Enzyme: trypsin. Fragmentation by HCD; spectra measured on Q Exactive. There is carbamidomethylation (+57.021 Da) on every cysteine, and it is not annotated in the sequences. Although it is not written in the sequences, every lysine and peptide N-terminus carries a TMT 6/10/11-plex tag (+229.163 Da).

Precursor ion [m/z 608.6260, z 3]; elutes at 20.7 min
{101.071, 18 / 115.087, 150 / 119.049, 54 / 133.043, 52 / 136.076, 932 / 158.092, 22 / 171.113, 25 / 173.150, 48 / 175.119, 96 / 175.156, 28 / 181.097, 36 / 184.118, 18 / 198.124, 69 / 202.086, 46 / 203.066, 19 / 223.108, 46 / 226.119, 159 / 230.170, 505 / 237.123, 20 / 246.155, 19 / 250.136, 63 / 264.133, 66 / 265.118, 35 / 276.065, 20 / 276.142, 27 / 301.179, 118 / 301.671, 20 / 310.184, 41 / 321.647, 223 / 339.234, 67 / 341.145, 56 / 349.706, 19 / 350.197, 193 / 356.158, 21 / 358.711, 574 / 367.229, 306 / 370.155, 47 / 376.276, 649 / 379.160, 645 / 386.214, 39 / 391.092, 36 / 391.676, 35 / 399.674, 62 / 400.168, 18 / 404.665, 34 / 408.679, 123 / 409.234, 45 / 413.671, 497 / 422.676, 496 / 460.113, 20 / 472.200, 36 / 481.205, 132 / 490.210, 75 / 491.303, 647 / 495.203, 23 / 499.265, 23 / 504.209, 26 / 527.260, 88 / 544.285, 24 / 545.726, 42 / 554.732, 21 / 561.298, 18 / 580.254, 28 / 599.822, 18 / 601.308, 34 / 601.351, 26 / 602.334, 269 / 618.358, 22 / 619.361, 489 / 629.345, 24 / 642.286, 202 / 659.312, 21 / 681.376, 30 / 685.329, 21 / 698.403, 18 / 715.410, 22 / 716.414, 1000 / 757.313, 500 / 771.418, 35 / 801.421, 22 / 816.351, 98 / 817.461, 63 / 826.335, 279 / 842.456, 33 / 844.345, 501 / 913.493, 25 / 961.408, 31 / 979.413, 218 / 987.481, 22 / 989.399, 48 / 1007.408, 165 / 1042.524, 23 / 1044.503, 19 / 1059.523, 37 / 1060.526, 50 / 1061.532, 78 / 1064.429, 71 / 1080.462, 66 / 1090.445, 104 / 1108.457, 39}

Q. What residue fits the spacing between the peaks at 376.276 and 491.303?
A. The interval measures 115.027 and matches aspartate (D), residue mass 115.027.

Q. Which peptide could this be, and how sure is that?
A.
* HCDDSYTPQDK (confidence 0.99)

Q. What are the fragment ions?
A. immonium Q = 101.071, immonium C(cam) = 133.043, immonium Y = 136.076, b1 2+ = 184.118, internal PQ-CO = 198.124, internal DS = 203.066, internal PQ = 226.119, cleaved tag = 230.170, internal YT-CO = 237.123, y2 2+ = 246.155, b2 2+ = 264.133, internal YT = 265.118, internal CD = 276.065, y3-H2O 2+ = 301.179, y3-NH3 2+ = 301.671, y3 2+ = 310.184, b3 2+ = 321.647, a1 = 339.234, internal PQD = 341.145, y4-H2O 2+ = 349.706, y4-NH3 2+ = 350.197, y4 2+ = 358.711, b1 = 367.229, b4-H2O 2+ = 370.155, y1 = 376.276, b4 2+ = 379.160, internal CDD = 391.092, y5 2+ = 409.234, b5-H2O 2+ = 413.671, b5 2+ = 422.676, y2 = 491.303, b6-H2O 2+ = 495.203, a2 = 499.265, b6 2+ = 504.209, b2 = 527.260, b7-H2O 2+ = 545.726, b7 2+ = 554.732, y3-H2O = 601.351, y3-NH3 = 602.334, y3 = 619.361, b3 = 642.286, y4-H2O = 698.403, y4 = 716.414, b4 = 757.313, a5 = 816.351, y5 = 817.461, b5-H2O = 826.335, b5 = 844.345, a6 = 979.413, b6-H2O = 989.399, b6 = 1007.408, a7 = 1080.462, b7-H2O = 1090.445, b7 = 1108.457

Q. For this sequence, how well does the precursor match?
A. Calculation gives m/z 608.6260, hence an error of 0.0 ppm.